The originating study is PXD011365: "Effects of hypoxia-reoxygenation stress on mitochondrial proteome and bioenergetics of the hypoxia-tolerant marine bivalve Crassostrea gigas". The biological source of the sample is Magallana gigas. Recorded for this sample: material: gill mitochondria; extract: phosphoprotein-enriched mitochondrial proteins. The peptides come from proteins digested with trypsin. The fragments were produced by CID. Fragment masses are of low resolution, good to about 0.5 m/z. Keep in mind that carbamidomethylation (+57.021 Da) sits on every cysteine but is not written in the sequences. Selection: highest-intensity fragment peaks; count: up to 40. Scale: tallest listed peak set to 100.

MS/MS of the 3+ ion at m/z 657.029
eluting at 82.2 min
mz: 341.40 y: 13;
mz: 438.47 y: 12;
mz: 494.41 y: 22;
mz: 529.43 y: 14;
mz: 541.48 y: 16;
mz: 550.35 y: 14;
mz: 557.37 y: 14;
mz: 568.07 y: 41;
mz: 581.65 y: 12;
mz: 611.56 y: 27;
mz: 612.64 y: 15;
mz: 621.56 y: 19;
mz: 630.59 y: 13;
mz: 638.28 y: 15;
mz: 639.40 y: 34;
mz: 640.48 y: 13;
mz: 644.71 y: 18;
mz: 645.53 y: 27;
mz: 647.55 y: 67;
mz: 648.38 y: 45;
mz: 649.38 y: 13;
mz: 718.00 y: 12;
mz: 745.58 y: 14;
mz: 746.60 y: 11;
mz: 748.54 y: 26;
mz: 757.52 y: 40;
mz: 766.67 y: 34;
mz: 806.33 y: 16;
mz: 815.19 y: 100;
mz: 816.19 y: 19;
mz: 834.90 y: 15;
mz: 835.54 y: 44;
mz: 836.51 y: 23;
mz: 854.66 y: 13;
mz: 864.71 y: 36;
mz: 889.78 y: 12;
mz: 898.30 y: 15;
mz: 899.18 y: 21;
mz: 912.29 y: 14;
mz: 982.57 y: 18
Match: LKVPPPINQFSGSQTLDK [almost certain, 99%]
Modified residues: none | Elemental formula: C89H145N23O27 | Calculated mass: 1968.0680 Da | Intensity explained: 47% | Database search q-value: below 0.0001 | Precursor neutral mass: 1968.065 Da
Marked peaks:
748.54 y7
835.54 y8
982.57 y9
718.00 y13(2+)
766.67 y14(2+)
815.19 y15(2+)
864.71 y16(2+)
341.40 b3
438.47 b4
745.58 b7
494.41 b9(2+)
568.07 b10(2+)
611.56 b11(2+)
854.66 b16(2+)
912.29 b17(2+)
836.51 y8 isotope